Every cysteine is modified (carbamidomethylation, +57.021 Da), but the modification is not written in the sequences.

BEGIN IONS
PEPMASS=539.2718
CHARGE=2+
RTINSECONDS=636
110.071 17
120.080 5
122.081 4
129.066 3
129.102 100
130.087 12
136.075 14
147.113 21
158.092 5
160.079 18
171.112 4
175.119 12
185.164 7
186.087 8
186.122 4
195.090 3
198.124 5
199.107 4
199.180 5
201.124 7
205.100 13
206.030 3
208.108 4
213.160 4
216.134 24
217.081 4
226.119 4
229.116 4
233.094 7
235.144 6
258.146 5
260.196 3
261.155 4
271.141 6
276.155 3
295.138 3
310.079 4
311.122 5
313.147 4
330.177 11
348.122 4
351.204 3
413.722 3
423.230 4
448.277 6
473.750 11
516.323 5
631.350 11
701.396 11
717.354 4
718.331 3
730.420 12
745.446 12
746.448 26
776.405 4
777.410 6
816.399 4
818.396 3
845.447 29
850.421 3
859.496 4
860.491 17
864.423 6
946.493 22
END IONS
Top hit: MTDVDRVGGK [0.99]
Modifications: none
Elemental formula: C43H76N14O16S
Monoisotopic mass: 1076.5284 Da
Intensity explained: 44%
Residues the ladder does not order: R6-V7
Identified fragments:
- 129.102: y(1)-H2O
- 130.087: y(1)-NH3
- 147.113: y(1)
- 186.122: y(2)-H2O
- 205.100: a(2)
- 233.094: b(2)
- 261.155: y(3)
- 348.122: b(3)
- 423.230: y(8)^2+
- 473.750: y(9)^2+
- 516.323: y(5)
- 631.350: y(6)
- 730.420: y(7)
- 845.447: y(8)
- 946.493: y(9)

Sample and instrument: Experimental condition: organism: human gut metagenome; material: feces (ex vivo cultured gut microbiota). The enzyme used for digestion was trypsin. Mass spectrometer Orbitrap Exploris 480, fragmentation HCD.